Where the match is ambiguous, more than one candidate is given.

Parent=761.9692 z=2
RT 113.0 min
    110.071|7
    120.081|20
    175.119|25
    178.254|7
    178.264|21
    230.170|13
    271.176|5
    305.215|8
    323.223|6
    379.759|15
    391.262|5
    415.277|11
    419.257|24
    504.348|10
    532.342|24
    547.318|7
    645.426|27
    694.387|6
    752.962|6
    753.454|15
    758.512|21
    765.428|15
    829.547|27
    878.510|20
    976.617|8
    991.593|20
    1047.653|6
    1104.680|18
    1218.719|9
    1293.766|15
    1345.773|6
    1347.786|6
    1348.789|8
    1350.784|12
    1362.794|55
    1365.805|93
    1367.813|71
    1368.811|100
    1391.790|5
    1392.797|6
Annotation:
829.547 → b5+
645.426 → b3+
175.119 → y1+
419.257 → b1+
532.342 → b2+
758.512 → b4+
878.510 → y8+
120.081 → imm F
991.593 → y9+
1104.680 → y10+
765.428 → y7+
753.454 → p-NH3++
504.348 → a2+
976.617 → b6+
305.215 → cleaved tag
547.318 → y5+
694.387 → y6+
1047.653 → b7+
752.962 → p-H2O++
271.176 → y2-NH3+
391.262 → a1+
Best match: (tmtpro)-NIILAFASTLR
Est. probability: 99%
Mods: a TMTpro tag on the N-terminus | Molecular formula: C64[13C]7H120N16[15N]2O18 | Monoisotopic mass: 1521.9204 Da | Mass error: +2.3 ppm | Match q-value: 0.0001 | Protein match: Glycogen debranching enzyme (Agl, F8VPN4) | Order taken from the database: S8-L10

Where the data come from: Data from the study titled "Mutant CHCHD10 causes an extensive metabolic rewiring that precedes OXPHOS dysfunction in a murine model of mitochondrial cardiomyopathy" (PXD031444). Species: Mus musculus. Recorded for this sample: material: heart. enzyme=trypsin. Spectra were acquired by HCD fragmentation; the instrument was Orbitrap Fusion Lumos.